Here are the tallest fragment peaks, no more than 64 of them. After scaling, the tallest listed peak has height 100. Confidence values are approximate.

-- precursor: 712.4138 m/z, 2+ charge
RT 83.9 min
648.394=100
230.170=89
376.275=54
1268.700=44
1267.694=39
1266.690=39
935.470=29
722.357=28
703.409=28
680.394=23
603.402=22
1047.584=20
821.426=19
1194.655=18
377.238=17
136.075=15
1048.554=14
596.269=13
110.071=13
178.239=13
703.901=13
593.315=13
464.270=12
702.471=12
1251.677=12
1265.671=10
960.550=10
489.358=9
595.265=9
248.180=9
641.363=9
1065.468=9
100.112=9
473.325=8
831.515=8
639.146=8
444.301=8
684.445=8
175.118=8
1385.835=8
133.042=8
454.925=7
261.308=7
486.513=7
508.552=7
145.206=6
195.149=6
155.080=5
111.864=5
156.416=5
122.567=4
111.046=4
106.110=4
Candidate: [TMT6plex]-FSEEVNIK[TMT6plex]
Conf.: near certain, 99%
PTMs: a TMT 6/10/11-plex tag on the N-terminus and a TMT 6/10/11-plex tag on K8; Elemental formula: C59[13C]8H108N12[15N]2O19; Theoretical neutral mass: 1422.8124 Da; Mass error: +0.4 ppm; Share of listed intensity explained: 44%; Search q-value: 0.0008; Taxon: Felis catus
Peak labels: cleaved tag at 230.17, y1 at 376.28, b1 at 377.24, b2 at 464.27, y2 at 489.36, b3 at 593.32, y3 at 603.40, y4 at 702.47, prec-H2O^2+ at 703.41, prec-NH3^2+ at 703.90, b4 at 722.36, b5 at 821.43, y5 at 831.52, b6 at 935.47, y6 at 960.55, y7 at 1047.58, b7 at 1048.55

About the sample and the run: The sample originates from Felis catus. The sample: material: kidney cortex. Protein digestion was performed with trypsin. The instrument used was Orbitrap Fusion Lumos.